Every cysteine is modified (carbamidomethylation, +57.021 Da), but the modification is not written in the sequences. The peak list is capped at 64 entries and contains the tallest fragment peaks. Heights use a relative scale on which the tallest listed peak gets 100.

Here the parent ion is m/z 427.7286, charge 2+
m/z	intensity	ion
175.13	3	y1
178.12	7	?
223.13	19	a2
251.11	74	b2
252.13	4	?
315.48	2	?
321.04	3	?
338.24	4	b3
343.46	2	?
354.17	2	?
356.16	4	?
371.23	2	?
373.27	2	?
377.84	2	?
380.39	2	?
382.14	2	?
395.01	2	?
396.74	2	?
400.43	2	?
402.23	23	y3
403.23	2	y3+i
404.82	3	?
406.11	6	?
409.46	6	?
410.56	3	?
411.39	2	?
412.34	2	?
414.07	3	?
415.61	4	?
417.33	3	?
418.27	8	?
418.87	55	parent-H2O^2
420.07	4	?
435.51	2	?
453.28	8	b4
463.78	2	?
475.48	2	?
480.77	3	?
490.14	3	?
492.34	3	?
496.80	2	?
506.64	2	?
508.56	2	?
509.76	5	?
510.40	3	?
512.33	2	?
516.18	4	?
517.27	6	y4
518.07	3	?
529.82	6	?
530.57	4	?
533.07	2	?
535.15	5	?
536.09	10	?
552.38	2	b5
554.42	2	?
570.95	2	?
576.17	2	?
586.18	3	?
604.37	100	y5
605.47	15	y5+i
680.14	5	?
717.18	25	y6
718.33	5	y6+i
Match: HLSDVQR (99%)
Mods: none | Theoretical neutral mass: 853.4406 Da | Precursor mass error: +2.4 ppm | Share of listed intensity explained: 68% | Cleavages seen: 6 of 6 | Protein match: Beta sliding clamp (C8U37_11353, A0A2T5IIJ4) | Protein positions: 13-19 | Species: Trichococcus patagoniensis | Precursor neutral mass: 853.443 Da

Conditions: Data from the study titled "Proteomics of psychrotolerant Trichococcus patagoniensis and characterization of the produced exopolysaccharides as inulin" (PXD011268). Sampled organism(s): Trichococcus patagoniensis. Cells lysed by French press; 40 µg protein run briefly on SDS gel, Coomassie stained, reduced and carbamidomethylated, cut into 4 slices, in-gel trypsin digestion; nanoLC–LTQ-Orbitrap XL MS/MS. Recorded for this sample: strain: DSM 18806T; material: cells; treatment: growth at 0 °C; extract: French press lysate, in-gel tryptic digest; fraction: gel slice b. Protein cleavage by trypsin. The fragments were produced by CID. Fragments were measured at unit resolution, so match them within 0.5 m/z.